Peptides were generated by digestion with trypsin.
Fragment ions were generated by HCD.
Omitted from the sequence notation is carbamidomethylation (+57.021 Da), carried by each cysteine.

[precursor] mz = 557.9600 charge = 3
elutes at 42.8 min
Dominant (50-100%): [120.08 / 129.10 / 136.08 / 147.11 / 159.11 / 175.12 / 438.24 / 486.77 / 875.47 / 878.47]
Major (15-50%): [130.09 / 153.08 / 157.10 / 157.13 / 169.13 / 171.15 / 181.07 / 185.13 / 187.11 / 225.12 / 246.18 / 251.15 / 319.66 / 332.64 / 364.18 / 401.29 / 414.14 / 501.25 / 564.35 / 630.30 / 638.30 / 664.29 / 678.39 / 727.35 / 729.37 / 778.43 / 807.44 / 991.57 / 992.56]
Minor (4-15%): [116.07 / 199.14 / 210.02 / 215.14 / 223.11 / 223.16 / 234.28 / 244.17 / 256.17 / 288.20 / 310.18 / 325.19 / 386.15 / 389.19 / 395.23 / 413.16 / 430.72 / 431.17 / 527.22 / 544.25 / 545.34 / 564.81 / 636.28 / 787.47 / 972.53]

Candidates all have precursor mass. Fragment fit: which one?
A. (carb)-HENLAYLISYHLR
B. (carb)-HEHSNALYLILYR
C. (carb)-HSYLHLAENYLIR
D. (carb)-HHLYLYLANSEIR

Answer: C, (carb)-HSYLHLAENYLIR.

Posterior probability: 99%
Marked peaks:
  175.12 y1 +R
  288.20 y2 +I
  401.29 y3 +L
  564.35 y4 +Y
  678.39 y5 +N
  807.44 y6 +E
  878.47 y7 +A
  564.81 y9^2 +HL
  181.07 b1 +(carb)-H
  431.17 b3 +SY
  544.25 b4 +L
  413.16 b3-H2O
  153.08 a1
  501.25 internal SYLH
  136.08 Imm-Y